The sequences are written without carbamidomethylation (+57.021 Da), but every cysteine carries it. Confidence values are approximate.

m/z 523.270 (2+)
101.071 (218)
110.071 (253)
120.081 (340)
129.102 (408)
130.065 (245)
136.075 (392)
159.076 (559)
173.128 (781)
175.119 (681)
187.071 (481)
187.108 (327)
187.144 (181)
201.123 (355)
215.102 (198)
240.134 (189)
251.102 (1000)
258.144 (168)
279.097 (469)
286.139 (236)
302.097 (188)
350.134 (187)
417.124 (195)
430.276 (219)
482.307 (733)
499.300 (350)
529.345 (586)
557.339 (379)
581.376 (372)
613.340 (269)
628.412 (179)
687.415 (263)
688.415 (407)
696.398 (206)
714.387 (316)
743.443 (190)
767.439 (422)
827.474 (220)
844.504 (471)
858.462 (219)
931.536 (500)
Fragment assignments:
* 175.119 = y1
* 482.307 = y4
* 581.376 = y5
* 696.398 = y6
* 767.439 = y7
* 279.097 = b2
* 350.134 = b3
* 251.102 = a2
* 286.139 = int(ADV)
* 136.075 = imm(Y)
Top hit: DYADVPPLR
Confidence: near certain, 99%
Chemical formula: C47H72N12O15
Calculated monoisotopic mass: 1044.5240 Da
Share of listed intensity explained: 33%
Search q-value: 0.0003
Taxon: Mycobacterium tuberculosis
Order taken from the database: D1-Y2, P6-L8

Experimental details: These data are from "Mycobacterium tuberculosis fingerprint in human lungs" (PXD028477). Organisms in this study: Homo sapiens and Mycobacterium tuberculosis H37Rv. The sample: material: exhaled breath condensate; extract: total protein, trypsin digest. The sample was digested using trypsin. Mass spectrometer: Q Exactive HF-X.